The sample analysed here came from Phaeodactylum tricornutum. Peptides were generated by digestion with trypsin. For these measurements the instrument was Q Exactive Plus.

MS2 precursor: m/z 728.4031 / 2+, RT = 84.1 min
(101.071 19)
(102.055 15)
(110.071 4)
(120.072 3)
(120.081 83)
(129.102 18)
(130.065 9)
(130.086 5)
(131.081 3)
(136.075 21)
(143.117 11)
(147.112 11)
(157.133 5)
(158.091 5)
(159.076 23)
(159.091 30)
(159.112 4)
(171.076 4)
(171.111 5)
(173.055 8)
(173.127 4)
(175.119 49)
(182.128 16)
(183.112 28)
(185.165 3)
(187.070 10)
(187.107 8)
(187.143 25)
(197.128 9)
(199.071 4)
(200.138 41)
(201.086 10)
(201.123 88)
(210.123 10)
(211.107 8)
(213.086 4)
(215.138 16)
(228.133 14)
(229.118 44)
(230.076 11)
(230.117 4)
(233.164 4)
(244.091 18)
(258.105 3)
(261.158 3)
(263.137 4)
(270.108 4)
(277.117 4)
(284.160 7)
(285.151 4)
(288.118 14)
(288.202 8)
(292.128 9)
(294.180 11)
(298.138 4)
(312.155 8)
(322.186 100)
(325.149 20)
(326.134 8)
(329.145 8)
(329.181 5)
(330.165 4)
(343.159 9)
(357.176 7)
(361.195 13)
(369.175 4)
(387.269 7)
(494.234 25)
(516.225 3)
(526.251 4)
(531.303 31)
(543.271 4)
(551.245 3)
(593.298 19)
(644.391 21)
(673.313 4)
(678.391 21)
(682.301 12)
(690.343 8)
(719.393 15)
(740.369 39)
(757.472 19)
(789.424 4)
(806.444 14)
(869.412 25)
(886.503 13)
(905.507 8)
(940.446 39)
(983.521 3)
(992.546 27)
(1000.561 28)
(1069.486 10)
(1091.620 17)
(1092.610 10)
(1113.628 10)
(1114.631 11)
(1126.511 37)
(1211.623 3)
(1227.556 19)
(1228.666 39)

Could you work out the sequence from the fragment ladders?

The precursor m/z of 728.4031 at charge 2+ translates to a neutral mass of 1454.792 Da.

y ions read from the C-terminal end; the starting point is water plus a proton (19.018):
y1 175.119: +156.101 = R
y2 361.195: +186.076 = W
y4 531.303: +170.108 = a mass that would fit A + V, or G + L/I
y5 644.391: +113.088 = L/I
y6 757.472: +113.081 = L/I
y7 886.503: +129.031 = E
y8 1000.561: +114.058 = N
y9 1113.628: +113.067 = L/I
y10 1228.666: +115.038 = D
Last y -> MH+ (whole peptide): 227.13 = a mass that would fit A + R, or L/I + N, or Q + V

The b series goes from the N-terminus, and its starting value is a proton (1.007):
b2 228.133: +227.126 = a mass that would fit A + R, or L/I + N, or Q + V
b3 343.159: +115.026 = D

Together the steps give {227.126}DLNELL{170.108}WR, with each open stretch written as its mass. Mass does not tell L from I, so L stands for either.

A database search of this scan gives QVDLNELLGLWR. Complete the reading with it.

- QV: calculated 227.127, observed 227.126
- GL: calculated 170.106, observed 170.108
The peptide's calculated mass is 1454.788 Da.

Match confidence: 99%
Annotated peaks: 175.12 [y1 +R], 361.20 [y2 +W], 531.30 [y4 +GL], 644.39 [y5 +L], 757.47 [y6 +L], 886.50 [y7 +E], 1000.56 [y8 +N], 1113.63 [y9 +L], 1228.67 [y10 +D], 228.13 [b2 +QV], 343.16 [b3 +D], 158.09 [y1-NH3], 983.52 [y8-NH3], 1211.62 [y10-NH3], 210.12 [b2-H2O], 211.11 [b2-NH3], 325.15 [b3-H2O], 326.13 [b3-NH3], 682.30 [b6-NH3], 101.07 [a1], 200.14 [a2], 719.39 [prec-H2O++], 357.18 [int LNE], 102.06 [imm(E)], 159.09 [imm(W)], 1114.63 [y9 isotope]